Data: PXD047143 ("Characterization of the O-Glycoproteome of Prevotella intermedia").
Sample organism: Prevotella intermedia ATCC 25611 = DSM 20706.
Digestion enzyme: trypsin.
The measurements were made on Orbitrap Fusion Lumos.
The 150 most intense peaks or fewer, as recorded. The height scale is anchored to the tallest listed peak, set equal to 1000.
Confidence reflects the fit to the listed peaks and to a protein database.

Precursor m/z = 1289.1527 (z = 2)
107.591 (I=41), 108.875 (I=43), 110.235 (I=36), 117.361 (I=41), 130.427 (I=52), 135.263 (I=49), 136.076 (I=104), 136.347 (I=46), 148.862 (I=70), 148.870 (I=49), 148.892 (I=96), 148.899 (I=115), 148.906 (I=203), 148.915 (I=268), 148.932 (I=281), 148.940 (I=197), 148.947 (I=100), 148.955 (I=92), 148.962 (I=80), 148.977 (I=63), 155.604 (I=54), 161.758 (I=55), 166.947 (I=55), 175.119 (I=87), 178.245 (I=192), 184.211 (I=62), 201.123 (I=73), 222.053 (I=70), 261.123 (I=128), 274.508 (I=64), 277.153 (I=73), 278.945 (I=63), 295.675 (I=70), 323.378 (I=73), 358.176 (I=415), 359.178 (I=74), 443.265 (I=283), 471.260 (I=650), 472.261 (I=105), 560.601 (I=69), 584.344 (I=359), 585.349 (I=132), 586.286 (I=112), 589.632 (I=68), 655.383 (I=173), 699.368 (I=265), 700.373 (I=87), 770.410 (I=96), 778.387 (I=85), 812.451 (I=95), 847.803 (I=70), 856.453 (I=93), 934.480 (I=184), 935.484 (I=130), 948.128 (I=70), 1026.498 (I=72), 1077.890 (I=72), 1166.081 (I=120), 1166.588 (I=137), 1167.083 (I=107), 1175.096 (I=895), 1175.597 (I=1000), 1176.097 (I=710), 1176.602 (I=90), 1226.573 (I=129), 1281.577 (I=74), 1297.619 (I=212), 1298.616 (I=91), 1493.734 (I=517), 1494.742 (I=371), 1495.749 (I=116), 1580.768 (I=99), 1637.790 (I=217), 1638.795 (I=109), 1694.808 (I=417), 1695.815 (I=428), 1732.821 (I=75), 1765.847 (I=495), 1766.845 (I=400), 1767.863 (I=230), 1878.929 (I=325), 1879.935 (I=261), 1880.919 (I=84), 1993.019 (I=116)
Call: DIPPYIIAGGSPVAYEGVNTTIC(pam)R
Estimated confidence: fair
Assigned peaks:
mz,ion
175.119,y1
778.387,y6
934.480,y8
1226.573,y10
1297.619,y11
1493.734,y13
1580.768,y14
1637.790,y15
1694.808,y16
1765.847,y17
1878.929,y18
1175.096,y22²⁺
586.286,b5
699.368,b6
812.451,b7
1166.081,y22-H2O²⁺
201.123,a2
261.123,internal PY
277.153,internal YI
358.176,internal PPY
471.260,internal IPPY
584.344,internal PPYII
655.383,internal PPYIIA
136.076,immonium Y
359.178,internal PPY 13C
472.261,internal IPPY 13C
585.349,internal PPYII 13C
700.373,b6 13C
935.484,y8 13C
1166.588,y22-H2O²⁺ 13C
1167.083,y22-H2O²⁺ 13C2
1175.597,y22²⁺ 13C
1176.097,y22²⁺ 13C2
1176.602,y22²⁺ 13C3
1298.616,y11 13C
1494.742,y13 13C
1495.749,y13 13C2
1638.795,y15 13C
1695.815,y16 13C
1766.845,y17 13C
1767.863,y17 13C2
1879.935,y18 13C